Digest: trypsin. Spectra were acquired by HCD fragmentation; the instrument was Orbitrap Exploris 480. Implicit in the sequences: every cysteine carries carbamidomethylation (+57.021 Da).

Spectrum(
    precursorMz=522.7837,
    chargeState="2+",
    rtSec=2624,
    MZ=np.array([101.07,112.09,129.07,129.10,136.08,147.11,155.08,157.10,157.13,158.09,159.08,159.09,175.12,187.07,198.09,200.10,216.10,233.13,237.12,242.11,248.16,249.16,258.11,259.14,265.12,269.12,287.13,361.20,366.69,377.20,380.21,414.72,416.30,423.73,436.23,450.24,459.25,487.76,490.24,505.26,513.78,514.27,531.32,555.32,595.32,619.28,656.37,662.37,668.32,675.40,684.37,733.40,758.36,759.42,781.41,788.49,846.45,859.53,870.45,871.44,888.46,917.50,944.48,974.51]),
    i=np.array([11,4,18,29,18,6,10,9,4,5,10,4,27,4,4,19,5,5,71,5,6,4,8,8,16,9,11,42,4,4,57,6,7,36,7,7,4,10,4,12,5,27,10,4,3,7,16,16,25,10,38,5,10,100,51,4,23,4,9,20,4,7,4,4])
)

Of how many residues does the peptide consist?
Length: 8 residues.

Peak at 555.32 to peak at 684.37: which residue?
Delta = 129.05; match: glutamate (E) (residue mass 129.04).

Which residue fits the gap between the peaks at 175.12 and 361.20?
It works out to 186.08, which fits tryptophan (W) (residue mass 186.08).

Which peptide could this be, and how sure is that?
GVIREEWR
Confidence in the match: 0.99

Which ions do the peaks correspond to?
112.09 (R-NH3 immonium) | 129.10 (a2) | 157.10 (b2) | 158.09 (y1-NH3) | 159.09 (W immonium) | 175.12 (y1) | 361.20 (y2) | 436.23 (y6-NH3²⁺) | 490.24 (y3) | 513.78 (parent-H2O²⁺) | 514.27 (parent-NH3²⁺) | 555.32 (b5) | 619.28 (y4) | 656.37 (a6) | 684.37 (b6) | 758.36 (y5-NH3) | 870.45 (b7) | 871.44 (y6-NH3) | 888.46 (y6)
Probably mixed in: TYLYQETK, charge 2, m/z 523.26; its peaks: 147.11 (y1) | 248.16 (y2) | 265.12 (b2) | 377.20 (y3) | 505.26 (y4) | 668.32 (y5) | 781.41 (y6) | 944.48 (y7)